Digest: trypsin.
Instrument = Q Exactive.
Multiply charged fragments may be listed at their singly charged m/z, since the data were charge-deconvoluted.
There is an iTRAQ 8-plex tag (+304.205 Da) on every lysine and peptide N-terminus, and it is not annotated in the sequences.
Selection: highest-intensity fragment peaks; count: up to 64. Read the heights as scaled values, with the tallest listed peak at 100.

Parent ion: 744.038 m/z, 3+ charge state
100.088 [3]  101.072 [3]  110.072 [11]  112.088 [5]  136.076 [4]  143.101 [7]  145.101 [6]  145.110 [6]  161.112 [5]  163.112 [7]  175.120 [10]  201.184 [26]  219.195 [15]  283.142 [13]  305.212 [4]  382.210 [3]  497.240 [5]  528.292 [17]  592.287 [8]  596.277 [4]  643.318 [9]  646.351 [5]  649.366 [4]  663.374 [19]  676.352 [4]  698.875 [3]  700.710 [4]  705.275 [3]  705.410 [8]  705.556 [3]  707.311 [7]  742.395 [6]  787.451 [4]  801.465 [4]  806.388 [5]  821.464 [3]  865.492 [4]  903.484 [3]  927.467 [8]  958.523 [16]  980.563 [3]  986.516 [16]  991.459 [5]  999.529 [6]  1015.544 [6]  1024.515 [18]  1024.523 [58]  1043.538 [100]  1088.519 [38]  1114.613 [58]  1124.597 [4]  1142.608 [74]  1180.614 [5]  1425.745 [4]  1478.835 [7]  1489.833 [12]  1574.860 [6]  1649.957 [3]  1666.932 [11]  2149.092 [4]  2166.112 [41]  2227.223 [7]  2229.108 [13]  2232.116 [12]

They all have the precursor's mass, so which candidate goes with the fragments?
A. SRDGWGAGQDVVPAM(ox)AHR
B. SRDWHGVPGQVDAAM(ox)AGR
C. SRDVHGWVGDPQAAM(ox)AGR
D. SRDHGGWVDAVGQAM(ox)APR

It is B, SRDWHGVPGQVDAAM(ox)AGR. Matching b and y ions: 2 for A, 10 for B, 5 for C and 2 for D.

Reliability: 0.99
Fragment annotation: 101.072 is immonium Q | 110.072 is immonium H | 112.088 is immonium R-NH3 | 175.120 is y1 | 283.142 is int(PGQ) | 305.212 is cleaved tag | 382.210 is int(VPGQ) | 497.240 is int(PGQVD) | 528.292 is y6-CH4SO | 592.287 is y6 | 643.318 is y7-CH4SO | 646.351 is b3-NH3 | 663.374 is b3 | 707.311 is y7 | 742.395 is y8-CH4SO | 806.388 is y8 | 927.467 is y10-CH4SO | 958.523 is a5 | 986.516 is b5 | 991.459 is y10 | 1015.544 is a6 | 1024.523 is y11-CH4SO | 1043.538 is b6 | 1088.519 is y11 | 1114.613 is a7 | 1124.597 is b7-H2O | 1142.608 is b7 | 1180.614 is y13-CH4SO